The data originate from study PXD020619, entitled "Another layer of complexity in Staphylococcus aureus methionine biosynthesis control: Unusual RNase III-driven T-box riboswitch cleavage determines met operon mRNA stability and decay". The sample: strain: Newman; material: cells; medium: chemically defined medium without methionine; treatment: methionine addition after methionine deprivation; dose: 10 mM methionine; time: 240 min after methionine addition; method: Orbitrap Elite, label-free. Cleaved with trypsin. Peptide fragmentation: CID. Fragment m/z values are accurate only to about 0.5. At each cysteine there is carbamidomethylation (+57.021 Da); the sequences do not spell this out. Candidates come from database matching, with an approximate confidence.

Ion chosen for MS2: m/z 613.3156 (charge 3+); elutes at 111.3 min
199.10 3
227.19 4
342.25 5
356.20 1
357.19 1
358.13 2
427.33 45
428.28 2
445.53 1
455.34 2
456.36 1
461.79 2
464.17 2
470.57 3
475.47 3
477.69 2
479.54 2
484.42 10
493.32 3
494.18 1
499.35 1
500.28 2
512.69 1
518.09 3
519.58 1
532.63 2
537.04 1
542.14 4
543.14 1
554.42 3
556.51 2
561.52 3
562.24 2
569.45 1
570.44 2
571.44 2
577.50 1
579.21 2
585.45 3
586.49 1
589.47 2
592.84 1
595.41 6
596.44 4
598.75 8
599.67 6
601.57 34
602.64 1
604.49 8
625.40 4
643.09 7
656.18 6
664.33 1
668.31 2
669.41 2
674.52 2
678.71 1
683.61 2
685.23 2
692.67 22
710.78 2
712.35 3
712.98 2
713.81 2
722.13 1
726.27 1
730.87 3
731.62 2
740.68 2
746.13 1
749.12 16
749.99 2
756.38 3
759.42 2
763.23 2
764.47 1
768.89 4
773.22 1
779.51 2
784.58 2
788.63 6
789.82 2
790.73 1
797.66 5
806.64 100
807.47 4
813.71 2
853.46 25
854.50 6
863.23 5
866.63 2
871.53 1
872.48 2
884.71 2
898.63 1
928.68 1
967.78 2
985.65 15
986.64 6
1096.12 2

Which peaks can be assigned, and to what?
227.19 [b2], 342.25 [b3], 427.33 [y7(2+) or a4], 477.69 [y8(2+)], 484.42 [b9-H2O(2+)], 493.32 [b9(2+)], 554.42 [b5], 585.45 [y10(2+)], 598.75 [b11-H2O(2+) or b11-NH3(2+)], 625.40 [y5], 643.09 [y11(2+)], 692.67 [y12(2+)], 749.12 [y13(2+)], 756.38 [y6], 806.64 [y14(2+)], 853.46 [y7], 854.50 [y7+i], 863.23 [y15(2+)], 985.65 [b9], 986.64 [b9+i]

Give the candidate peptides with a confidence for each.
LLDIVDKSTPMMEAFK
Conf.: probable, 90%